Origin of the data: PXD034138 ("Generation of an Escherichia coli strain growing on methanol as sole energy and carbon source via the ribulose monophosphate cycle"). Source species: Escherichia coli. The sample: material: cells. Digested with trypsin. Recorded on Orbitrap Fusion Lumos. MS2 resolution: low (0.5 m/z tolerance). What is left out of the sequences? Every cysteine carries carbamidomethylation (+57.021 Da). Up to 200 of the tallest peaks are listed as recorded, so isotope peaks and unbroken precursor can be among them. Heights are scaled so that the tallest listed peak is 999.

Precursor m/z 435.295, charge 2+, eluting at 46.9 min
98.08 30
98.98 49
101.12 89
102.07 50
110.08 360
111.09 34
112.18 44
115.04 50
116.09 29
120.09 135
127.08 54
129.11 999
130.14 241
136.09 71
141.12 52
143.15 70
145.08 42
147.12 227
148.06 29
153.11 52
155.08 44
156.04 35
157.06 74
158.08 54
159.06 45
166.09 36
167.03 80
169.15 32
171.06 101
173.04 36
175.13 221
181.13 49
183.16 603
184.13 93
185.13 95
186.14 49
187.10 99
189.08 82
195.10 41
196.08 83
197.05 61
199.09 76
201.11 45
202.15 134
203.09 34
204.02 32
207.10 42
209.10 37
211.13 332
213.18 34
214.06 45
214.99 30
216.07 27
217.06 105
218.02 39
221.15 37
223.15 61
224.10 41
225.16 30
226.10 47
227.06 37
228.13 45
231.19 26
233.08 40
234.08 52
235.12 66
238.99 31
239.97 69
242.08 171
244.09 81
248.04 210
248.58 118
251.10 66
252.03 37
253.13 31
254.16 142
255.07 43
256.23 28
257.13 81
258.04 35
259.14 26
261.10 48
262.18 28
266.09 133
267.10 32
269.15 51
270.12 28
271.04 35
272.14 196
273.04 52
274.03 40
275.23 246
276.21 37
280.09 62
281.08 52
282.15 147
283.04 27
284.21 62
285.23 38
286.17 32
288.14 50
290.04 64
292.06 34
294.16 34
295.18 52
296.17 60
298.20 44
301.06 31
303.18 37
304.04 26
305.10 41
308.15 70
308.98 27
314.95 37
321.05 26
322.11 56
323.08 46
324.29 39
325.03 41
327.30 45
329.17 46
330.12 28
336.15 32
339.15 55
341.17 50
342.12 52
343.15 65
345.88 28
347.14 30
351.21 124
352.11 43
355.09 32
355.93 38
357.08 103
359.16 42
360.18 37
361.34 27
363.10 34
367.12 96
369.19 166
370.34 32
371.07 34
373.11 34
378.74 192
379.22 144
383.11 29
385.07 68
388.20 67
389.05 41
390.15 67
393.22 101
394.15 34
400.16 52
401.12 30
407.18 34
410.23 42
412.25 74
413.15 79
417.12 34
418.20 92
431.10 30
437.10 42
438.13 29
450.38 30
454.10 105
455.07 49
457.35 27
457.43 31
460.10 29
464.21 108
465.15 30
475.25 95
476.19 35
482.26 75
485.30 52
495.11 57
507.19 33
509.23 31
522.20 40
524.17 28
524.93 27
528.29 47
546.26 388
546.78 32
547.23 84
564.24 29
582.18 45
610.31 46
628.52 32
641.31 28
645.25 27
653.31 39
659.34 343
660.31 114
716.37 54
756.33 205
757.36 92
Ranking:
- IPLASLKK (firm)
PTMs: none
Chemical formula: C41H76N10O10
Theoretical neutral mass: 868.5746 Da
Intensity explained: 29%
Bond coverage: 7 of 7
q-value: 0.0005
From protein: Alpha-D-glucose 1-phosphate phosphatase YihX (yihX, P0A8Y3)
Neutral mass: 868.575 Da
Residues the ladder does not order: none
Fragment ions:
y1-18	129.11
y1	147.12
a2	183.16
b2	211.13
y2-18	257.13
y2	275.23
y7^2+	378.74
y3	388.20
b5-18	464.21
b5-18 13C	465.15
y4	475.25
y4 13C	476.19
b5	482.26
y5	546.26
y6	659.34
y6 13C	660.31
y7	756.33
y7 13C	757.36